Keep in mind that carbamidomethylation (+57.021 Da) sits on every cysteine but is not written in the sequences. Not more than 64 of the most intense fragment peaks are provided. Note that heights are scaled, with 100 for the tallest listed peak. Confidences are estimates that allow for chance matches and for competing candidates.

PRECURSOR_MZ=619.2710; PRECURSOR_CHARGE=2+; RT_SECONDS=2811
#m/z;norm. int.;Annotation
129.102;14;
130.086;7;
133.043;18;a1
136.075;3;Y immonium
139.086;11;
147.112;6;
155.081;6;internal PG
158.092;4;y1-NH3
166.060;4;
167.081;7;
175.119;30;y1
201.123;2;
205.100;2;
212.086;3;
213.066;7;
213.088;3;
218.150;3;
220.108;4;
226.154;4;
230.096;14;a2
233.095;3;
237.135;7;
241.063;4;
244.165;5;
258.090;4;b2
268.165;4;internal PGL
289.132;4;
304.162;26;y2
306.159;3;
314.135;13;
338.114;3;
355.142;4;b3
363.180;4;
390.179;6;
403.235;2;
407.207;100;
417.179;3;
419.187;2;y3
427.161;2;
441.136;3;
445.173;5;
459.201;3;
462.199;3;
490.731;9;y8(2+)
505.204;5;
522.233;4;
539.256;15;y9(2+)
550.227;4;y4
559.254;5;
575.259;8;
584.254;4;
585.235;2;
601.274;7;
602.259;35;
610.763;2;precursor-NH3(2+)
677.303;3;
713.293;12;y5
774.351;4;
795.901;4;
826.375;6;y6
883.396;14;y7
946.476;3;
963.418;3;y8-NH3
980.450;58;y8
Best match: CPPGLYMDER - very high, 99%
Precursor error: +0.6 ppm; Intensity explained: 42%; Backbone bonds with an ion: 9 of 9; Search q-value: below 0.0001; Peptide ends: one end was not made by the enzyme; Order not shown by the fragments: none

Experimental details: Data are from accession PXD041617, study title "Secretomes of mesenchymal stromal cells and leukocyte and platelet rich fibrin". The sample was obtained from Homo sapiens. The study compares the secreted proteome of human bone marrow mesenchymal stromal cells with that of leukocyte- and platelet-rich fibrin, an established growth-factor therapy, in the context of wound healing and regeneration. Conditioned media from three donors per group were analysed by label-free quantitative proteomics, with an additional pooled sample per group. Recorded for this sample: material: L-PRF conditioned medium; extract: conditioned medium, 3 kDa ultrafiltration. The enzyme used for digestion was trypsin. Run on LTQ Orbitrap Elite, fragmented with HCD.